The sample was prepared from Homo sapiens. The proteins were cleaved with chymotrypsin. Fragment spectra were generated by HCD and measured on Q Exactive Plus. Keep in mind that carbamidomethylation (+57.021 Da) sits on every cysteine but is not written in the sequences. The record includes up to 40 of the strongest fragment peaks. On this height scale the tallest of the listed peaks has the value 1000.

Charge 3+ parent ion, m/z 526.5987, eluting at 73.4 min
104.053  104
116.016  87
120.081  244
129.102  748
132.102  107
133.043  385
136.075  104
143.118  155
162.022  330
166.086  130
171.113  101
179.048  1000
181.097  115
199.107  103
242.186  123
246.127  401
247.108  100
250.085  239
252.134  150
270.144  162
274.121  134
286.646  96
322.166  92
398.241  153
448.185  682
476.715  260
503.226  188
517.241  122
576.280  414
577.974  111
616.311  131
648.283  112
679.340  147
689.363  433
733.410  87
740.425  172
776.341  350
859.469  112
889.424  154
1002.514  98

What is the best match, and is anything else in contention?
CIKDMAGLLKPTAC, 99%

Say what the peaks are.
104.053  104 imm. M
116.016  87 unassigned
120.081  244 unassigned
129.102  748 unassigned
132.102  107 unassigned
133.043  385 a1
136.075  104 unassigned
143.118  155 int. GL-CO
162.022  330 unassigned
166.086  130 unassigned
171.113  101 int. GL
179.048  1000 y1
181.097  115 int. PT-H2O
199.107  103 int. PT
242.186  123 int. IK
246.127  401 a2
247.108  100 unassigned
250.085  239 y2
252.134  150 int. PTA-H2O
270.144  162 int. PTA
274.121  134 b2
286.646  96 unassigned
322.166  92 unassigned
398.241  153 int. KPTA
448.185  682 y4
476.715  260 unassigned
503.226  188 unassigned
517.241  122 b4
576.280  414 y5
577.974  111 unassigned
616.311  131 unassigned
648.283  112 b5
679.340  147 unassigned
689.363  433 y6
733.410  87 unassigned
740.425  172 unassigned
776.341  350 b7
859.469  112 y8
889.424  154 b8
1002.514  98 b9

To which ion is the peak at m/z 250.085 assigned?
The signal at m/z 250.085 is annotated y2: the last 2 residues (AC), charge 1+.

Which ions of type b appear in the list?
b2, b4, b5, b7, b8 and b9.